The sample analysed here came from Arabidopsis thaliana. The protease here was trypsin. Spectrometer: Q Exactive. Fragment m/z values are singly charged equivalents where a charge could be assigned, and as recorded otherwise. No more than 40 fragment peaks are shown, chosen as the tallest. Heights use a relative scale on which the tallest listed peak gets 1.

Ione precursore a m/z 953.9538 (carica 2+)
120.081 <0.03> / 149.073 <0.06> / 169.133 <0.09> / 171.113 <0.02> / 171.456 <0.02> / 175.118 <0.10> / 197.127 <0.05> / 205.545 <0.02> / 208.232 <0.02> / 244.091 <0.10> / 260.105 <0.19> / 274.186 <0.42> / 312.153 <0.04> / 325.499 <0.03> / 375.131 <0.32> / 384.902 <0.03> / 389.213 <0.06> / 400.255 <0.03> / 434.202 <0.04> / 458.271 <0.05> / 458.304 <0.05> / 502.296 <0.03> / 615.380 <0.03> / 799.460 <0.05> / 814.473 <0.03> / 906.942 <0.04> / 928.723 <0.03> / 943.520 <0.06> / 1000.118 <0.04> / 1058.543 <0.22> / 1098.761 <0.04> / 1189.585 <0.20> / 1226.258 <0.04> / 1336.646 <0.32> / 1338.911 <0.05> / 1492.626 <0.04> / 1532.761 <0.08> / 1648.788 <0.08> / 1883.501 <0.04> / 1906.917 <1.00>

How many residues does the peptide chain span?
Length: 16 residues.

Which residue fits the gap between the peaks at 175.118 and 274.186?
A gap of 99.068 fits valine (V), residue mass 99.068.

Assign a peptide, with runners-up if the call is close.
MQDPVFMDEAQLIDVR 0.99

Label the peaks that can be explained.
  120.081 imm(F)
  169.133 int PV-28
  175.118 y1
  197.127 int PV
  244.091 int QD
  260.105 b2
  274.186 y2
  312.153 int DPV
  375.131 b3
  389.213 y3
  502.296 y4
  615.380 y5
  814.473 y7
  943.520 y8
  1058.543 y9
  1189.585 y10
  1336.646 y11
  1532.761 y13

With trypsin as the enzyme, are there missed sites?
No, none.

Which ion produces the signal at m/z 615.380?
m/z 615.380 corresponds to y5, i.e. the last 5 residues (LIDVR), charge 1+.